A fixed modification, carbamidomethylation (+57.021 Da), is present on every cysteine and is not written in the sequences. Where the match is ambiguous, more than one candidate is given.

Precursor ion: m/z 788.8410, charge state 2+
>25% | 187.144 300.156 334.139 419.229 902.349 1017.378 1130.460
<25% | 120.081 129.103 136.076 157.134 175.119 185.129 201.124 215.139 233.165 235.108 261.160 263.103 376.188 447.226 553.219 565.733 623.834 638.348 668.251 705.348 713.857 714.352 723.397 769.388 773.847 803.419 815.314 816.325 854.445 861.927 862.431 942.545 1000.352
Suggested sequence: IADFLN[Deamidated]SFDMSCR
Match confidence: very high
Modified residues: deamidation on N6 | Elemental formula: C67H101N17O23S2 | Calculated monoisotopic mass: 1575.6698 Da | Precursor mass error: -1.5 ppm | Intensity explained: 68% | Source protein: Protein BRICK1 (BRK1, Q8WUW1) | Measured neutral mass: 1575.667 Da
Peak identities:
- 120.081: imm(F)
- 157.134: a2
- 175.119: y1
- 185.129: b2
- 233.165: internal FL-CO
- 235.108: internal SF
- 261.160: internal FL
- 263.103: internal DF
- 300.156: b3
- 334.139: internal ADF
- 376.188: internal DFL
- 419.229: a4
- 447.226: b4
- 553.219: y4
- 565.733: y9 2+
- 668.251: y5
- 815.314: y6
- 902.349: y7
- 1000.352: y8-NH3
- 1017.378: y8
- 1130.460: y9

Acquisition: Source organism: Homo sapiens. Sample conditions: strain: K562; material: cytoplasmic fraction; extract: total protein; method: nanoLC-MS/MS Q Exactive Plus, data-dependent. Enzyme: trypsin. Fragmentation by HCD.